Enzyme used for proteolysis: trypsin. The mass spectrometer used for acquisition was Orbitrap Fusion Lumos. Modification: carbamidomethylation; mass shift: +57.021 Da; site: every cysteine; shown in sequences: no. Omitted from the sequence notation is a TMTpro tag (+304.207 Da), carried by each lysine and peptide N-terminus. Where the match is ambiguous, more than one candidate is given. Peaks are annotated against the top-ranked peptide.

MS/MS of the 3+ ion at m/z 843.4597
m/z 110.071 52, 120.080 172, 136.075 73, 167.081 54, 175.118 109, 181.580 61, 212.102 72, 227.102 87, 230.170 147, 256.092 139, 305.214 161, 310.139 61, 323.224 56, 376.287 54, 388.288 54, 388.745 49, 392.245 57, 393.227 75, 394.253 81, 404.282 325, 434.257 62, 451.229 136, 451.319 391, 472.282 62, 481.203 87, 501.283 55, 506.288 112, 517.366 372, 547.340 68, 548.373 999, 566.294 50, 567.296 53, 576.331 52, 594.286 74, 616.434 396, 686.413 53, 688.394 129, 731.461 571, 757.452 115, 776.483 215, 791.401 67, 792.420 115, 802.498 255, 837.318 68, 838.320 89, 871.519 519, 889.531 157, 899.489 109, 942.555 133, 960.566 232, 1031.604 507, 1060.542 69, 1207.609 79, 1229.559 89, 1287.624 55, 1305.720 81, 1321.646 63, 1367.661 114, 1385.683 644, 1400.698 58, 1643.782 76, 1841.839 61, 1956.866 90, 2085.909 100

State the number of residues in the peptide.
A total of 18 residues.

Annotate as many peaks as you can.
{"y1 +K": 451.319, "y2 +P": 548.373, "y3 +Y[+79.9663]": 791.401, "y8": 1287.624, "b1 +V": 404.282, "b2 +L": 517.366, "b3 +V": 616.434, "b4 +D": 731.461, "b5 +A": 802.498, "b6 +S": 889.531, "b7 +A": 960.566, "b8 +A": 1031.604, "y9-17": 1367.661, "b6-18": 871.519, "b7-18": 942.555, "a1": 376.287, "internal PPD": 310.139, "internal PPDGN": 481.203, "internal PPDGNL": 594.286, "Imm-Y": 136.075, "tag ion": 305.214}

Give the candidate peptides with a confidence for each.
VLVDASAALPPDGNLY[+79.9663]PK, very strong

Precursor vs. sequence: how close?
The error is -0.5 ppm, given a calculated m/z of 843.4601.

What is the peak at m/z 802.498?
The ion b5 gives the peak at m/z 802.498; it corresponds to the first 5 residues (VLVDA), charge 1+.

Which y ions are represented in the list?
y1, y2, y3 and y8.